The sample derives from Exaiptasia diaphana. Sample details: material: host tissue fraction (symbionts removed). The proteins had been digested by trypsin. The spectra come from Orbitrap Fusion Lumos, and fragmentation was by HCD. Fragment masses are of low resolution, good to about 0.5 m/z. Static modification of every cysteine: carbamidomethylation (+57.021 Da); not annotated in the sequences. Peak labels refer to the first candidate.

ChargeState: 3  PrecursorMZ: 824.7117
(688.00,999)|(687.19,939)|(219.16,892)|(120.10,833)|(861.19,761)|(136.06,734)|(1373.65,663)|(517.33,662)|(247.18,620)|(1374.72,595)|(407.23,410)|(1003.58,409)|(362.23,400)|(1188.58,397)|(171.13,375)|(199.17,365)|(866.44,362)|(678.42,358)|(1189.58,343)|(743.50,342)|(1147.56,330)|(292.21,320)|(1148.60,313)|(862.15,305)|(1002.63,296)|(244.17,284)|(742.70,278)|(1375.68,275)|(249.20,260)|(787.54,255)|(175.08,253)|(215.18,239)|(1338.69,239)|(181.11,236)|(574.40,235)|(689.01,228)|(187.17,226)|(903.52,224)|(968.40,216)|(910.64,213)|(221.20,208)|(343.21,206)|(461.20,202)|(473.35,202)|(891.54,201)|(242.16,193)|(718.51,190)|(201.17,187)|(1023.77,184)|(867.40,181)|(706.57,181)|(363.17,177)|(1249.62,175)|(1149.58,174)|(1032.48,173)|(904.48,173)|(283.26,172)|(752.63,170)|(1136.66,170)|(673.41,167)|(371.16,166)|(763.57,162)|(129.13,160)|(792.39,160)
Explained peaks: imm F 120.10, imm Y 136.06, y1 175.08, y2^2 181.11, a2 219.16, b2 247.18, y2-H2O 343.21, y4 517.33, y10^2 574.40, y12^2 687.19, y14^2 787.54, y15^2 861.19, y7 866.44, y7 isotope 867.40, y16^2 910.64, y17^2 968.40, y8 1003.58, y10 1147.56, y12 1373.65, y12 isotope 1374.72
Putative IDs:
1) VFYQDVFAEPEGSHSFDGVWR (confident, 99%)
Calculated mass: 2471.1182 Da
Matched intensity: 46%
Bond coverage: 12 of 20
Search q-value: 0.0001
Protein's organism: Exaiptasia diaphana
Residues the ladder does not order: V1-F2, Y3-Q4, A8-E9, P10-E11, G12-S13, S15-D17, G18-V19